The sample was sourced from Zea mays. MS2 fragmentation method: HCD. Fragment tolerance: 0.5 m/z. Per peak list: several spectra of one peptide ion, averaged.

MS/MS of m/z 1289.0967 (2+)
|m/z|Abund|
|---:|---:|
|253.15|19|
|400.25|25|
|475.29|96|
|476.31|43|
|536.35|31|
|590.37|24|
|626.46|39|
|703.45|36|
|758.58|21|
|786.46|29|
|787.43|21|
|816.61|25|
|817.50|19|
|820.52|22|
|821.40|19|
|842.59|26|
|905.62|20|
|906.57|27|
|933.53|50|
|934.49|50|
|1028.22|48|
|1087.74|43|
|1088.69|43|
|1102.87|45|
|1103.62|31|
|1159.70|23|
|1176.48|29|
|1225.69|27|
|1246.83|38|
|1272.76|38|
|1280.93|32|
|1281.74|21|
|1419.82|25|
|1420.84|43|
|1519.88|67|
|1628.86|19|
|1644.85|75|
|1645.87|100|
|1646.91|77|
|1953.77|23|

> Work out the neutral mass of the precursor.
By the relation M = (m/z − 1.00728) × 2, M is 2576.179 Da.

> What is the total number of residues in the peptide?
The peptide has 22 residues.

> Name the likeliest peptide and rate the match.
LLFHDC[Carbamidomethyl]FPQGC[Carbamidomethyl]DASILLDNGER, 99%

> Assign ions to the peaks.
mz,ion
475.29,y4
590.37,y5
626.46,b5
703.45,y6
758.58,a6
786.46,b6
816.61,y7
905.62,a7
933.53,b7
1087.74,y10
1102.87,y19²⁺
1176.48,y20²⁺
1419.82,y13
1644.85,y15

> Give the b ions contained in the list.
b5, b6 and b7.

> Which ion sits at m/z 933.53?
The peak at m/z 933.53 is b7: the first 7 residues (LLFHDCF), charge 1+.